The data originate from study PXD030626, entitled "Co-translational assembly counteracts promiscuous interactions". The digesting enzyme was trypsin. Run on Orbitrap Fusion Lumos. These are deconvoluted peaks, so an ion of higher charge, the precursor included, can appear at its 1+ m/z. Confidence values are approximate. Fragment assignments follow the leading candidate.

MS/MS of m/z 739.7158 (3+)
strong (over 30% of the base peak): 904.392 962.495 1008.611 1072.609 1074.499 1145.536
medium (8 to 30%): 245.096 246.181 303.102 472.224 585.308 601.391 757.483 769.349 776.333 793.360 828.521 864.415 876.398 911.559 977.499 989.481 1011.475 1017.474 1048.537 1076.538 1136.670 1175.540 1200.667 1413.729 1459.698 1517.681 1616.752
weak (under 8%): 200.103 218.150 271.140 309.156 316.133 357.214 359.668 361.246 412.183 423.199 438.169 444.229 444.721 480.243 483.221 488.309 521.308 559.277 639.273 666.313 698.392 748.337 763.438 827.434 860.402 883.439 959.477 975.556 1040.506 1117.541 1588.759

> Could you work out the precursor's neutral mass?
Mass (neutral) 2216.126 Da, computed as (m/z − 1.00728) × 3.

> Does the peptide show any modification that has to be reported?
Yes; oxidation on M13.

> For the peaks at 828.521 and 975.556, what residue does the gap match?
A difference of 147.035 is observed; it matches methionine (M) with oxidation, residue mass 147.035.

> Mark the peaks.
y10+ at 1072.609; b8+ at 904.392; b11+ at 1145.536; b10+ at 1074.499; y10-CH4SO+ at 1008.611; y8+ at 828.521; b9+ at 1017.474; b7+ at 776.333; y12-CH4SO+ at 1136.670; y12+ at 1200.667; y2+ at 246.181; b16+ at 1616.752; y7+ at 757.483; y5+ at 601.391; a9+ at 989.481; PM[Oxidation] internal at 245.096; b15+ at 1517.681; a8+ at 876.398; y9-CH4SO+ at 911.559; PM[Oxidation]AGVI internal at 585.308; PM[Oxidation]AGV internal at 472.224; a11+ at 1117.541; y4+ at 488.309; a16+ at 1588.759; a7+ at 748.337; y9+ at 975.556; APM[Oxidation] internal at 316.133; b6+ at 639.273; b4+ at 423.199; y3-H2O+ at 357.214

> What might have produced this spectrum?
ADVHDTHQIGAPM[Oxidation]AGVIIEVK
Match probability: 0.99